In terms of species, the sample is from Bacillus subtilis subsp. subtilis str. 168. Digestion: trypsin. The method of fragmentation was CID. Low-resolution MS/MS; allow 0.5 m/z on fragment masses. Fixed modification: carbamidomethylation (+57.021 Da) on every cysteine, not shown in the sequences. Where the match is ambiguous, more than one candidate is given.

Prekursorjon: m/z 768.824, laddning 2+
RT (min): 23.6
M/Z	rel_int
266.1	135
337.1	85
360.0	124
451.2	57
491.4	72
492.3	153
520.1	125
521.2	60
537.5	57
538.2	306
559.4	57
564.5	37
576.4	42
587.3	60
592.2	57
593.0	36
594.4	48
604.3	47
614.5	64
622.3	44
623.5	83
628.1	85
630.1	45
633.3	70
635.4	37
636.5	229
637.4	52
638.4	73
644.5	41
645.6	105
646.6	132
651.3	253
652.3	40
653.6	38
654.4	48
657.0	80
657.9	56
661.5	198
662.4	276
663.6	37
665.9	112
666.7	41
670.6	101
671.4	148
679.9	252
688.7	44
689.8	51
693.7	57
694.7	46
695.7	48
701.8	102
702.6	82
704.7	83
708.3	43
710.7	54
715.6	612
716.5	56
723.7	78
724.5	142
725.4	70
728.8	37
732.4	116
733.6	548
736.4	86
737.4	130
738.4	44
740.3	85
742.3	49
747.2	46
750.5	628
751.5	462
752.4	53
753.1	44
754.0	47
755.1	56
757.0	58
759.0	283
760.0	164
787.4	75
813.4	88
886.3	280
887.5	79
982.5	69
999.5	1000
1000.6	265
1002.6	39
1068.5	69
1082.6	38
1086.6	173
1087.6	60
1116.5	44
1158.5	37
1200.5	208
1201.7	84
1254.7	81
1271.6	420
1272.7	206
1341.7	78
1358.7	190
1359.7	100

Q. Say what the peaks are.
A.
999.5 → b9
750.5 → y7
1271.6 → b12
538.2 → y5
886.3 → b8
1000.6 → b9+i
651.3 → y6
679.9 → b13(2+)
636.5 → b12(2+)
1200.5 → b11
1272.7 → b12+i
1358.7 → b13
1086.6 → b10
266.1 → y2
520.1 → y5-18
732.4 → y7-18
1359.7 → b13+i
337.1 → y3
1201.7 → b11+i
887.5 → b8+i
787.4 → b7
633.3 → y6-18
982.5 → b9-17
1068.5 → b10-18
1087.6 → b10+i
451.2 → y4
654.4 → b6-18
594.4 → y11(2+)
1116.5 → y10
652.3 → y6+i
1002.6 → y9

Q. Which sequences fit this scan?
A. YDAANHDVISNASC
Estimated confidence: 0.99

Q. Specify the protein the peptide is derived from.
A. Glyceraldehyde-3-phosphate dehydrogenase 1 (gapA, P09124), residues 139 to 152.

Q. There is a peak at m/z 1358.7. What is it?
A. Ion: b13. m/z: 1358.7. Corresponds to the first 13 residues (YDAANHDVISNAS), charge 1+.